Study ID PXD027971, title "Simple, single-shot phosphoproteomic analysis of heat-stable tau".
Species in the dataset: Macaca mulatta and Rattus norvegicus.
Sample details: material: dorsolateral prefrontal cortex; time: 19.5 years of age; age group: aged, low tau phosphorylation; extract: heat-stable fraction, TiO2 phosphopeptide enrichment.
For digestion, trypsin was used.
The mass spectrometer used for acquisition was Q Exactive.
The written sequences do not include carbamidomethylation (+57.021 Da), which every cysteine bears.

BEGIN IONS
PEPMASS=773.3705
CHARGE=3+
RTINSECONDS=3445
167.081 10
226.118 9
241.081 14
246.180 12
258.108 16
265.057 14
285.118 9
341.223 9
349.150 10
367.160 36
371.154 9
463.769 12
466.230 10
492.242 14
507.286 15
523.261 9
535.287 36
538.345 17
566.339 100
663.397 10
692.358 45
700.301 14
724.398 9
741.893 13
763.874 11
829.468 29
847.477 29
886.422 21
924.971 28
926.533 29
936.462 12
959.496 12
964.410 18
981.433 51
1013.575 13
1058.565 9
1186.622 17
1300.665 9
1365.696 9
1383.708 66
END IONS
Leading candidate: SSQPS[Phospho]PTAVPASDSPPTKQEVK
Probability correct: 80%
Alternative assignments: SSQPSPT[Phospho]AVPASDSPPTKQEVK (5%)
Positional isomers that this scan does not fully resolve.
Interpreted peaks (first sequence): y2 246.180, y7 829.468, y8 926.533, y8 2+ 463.769, y9 1013.575, y9 2+ 507.286, y13 1383.708, y13 2+ 692.358, y14 2+ 741.893, y13-H2O 1365.696, y19-H3PO4 2+ 959.496, b3-H2O 285.118, int. PASD 371.154